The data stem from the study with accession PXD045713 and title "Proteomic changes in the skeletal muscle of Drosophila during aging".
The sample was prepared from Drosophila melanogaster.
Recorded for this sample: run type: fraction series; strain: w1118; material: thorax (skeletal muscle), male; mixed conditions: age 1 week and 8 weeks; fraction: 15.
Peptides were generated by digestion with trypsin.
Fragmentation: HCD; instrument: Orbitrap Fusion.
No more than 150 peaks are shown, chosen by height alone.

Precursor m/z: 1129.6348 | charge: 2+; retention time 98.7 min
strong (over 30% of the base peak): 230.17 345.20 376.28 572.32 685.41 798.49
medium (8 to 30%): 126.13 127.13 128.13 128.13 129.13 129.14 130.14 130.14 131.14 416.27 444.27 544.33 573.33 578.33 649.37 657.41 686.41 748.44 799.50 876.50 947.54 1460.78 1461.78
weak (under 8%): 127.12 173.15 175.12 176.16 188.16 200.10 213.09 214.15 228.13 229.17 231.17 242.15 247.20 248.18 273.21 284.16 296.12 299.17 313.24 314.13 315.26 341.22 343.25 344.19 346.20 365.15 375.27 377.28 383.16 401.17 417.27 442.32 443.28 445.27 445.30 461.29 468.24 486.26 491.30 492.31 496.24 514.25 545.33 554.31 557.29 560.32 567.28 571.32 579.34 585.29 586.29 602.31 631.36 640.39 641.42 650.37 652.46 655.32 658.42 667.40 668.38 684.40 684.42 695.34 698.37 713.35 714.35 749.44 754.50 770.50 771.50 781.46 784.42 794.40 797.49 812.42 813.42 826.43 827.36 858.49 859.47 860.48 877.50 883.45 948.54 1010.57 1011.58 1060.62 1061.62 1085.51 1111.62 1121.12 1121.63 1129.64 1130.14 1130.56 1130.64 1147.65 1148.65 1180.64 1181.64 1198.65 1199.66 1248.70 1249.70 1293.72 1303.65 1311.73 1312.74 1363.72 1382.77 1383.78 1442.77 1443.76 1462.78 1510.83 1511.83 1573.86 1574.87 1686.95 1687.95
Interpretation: [TMT6plex]-DVQILPDTSLAQVASDK[TMT6plex]
Confidence in the match: 99%
Chemical formula: C93[13C]8H170N22[15N]2O33
Theoretical neutral mass: 2257.2571 Da
Intensity explained: 91%
Cleavages seen: 16 of 16
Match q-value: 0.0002
Protein's organism: Drosophila melanogaster
Observed mass: 2257.255 Da
Order not shown by the fragments: none
What each peak is: 126.13 is tag reporter | 127.12 is tag reporter | 127.13 is tag reporter | 128.13 is tag reporter | 128.13 is tag reporter | 129.13 is tag reporter | 129.14 is tag reporter | 130.14 is tag reporter | 130.14 is tag reporter | 131.14 is tag reporter | 200.10 is int(AQ) | 213.09 is int(PD) | 214.15 is int(QI-CO) | 228.13 is int(VQ) | 230.17 is cleaved tag | 231.17 is cleaved tag M+1 | 242.15 is int(QI) | 296.12 is int(PDT-H2O) | 299.17 is int(AQV) | 314.13 is int(PDT) | 341.22 is int(VQI) | 345.20 is b1 | 346.20 is b1 M+1 | 376.28 is y1 | 377.28 is y1 M+1 | 401.17 is int(PDTS) | 416.27 is a2 | 417.27 is a2 M+1 | 444.27 is b2 | 445.27 is b2 M+1 | 491.30 is y2 | 492.31 is y2 M+1 | 514.25 is int(PDTSL) | 544.33 is a3 | 545.33 is a3 M+1 | 554.31 is b3-H2O | 560.32 is y3-H2O | 572.32 is b3 | 573.33 is b3 M+1 | 578.33 is y3 | 579.34 is y3 M+1 | 585.29 is int(PDTSLA) | 586.29 is int(PDTSLA) M+1 | 631.36 is y4-H2O | 649.37 is y4 | 650.37 is y4 M+1 | 657.41 is a4 | 658.42 is a4 M+1 | 667.40 is b4-H2O | 668.38 is b4-NH3 | 685.41 is b4 | 686.41 is b4 M+1 | 748.44 is y5 | 749.44 is y5 M+1 | 770.50 is a5 | 771.50 is a5 M+1 | 781.46 is b5-NH3 | 798.49 is b5 | 799.50 is b5 M+1 | 858.49 is y6-H2O | 859.47 is y6-NH3 | 860.48 is y6-NH3 M+1 | 876.50 is y6 | 877.50 is y6 M+1 | 947.54 is y7 | 948.54 is y7 M+1 | 1010.57 is b7 | 1011.58 is b7 M+1 | 1060.62 is y8 | 1061.62 is y8 M+1 | 1111.62 is b8 | 1121.12 is parent-NH3++ | 1121.63 is parent-NH3++ M+1 | 1129.64 is parent++ | 1130.14 is parent++ M+1 | 1130.64 is parent++ M+2 | 1147.65 is y9 | 1148.65 is y9 M+1 | 1180.64 is b9-H2O | 1181.64 is b9-H2O M+1 | 1198.65 is b9 | 1199.66 is b9 M+1 | 1248.70 is y10 | 1249.70 is y10 M+1 | 1293.72 is b10-H2O | 1311.73 is b10 | 1312.74 is b10 M+1 | 1363.72 is y11 | 1382.77 is b11 | 1383.78 is b11 M+1 | 1442.77 is y12-H2O | 1443.76 is y12-H2O M+1 | 1460.78 is y12 | 1461.78 is y12 M+1 | 1462.78 is y12 M+2 | 1510.83 is b12 | 1511.83 is b12 M+1 | 1573.86 is y13 | 1574.87 is y13 M+1 | 1686.95 is y14 | 1687.95 is y14 M+1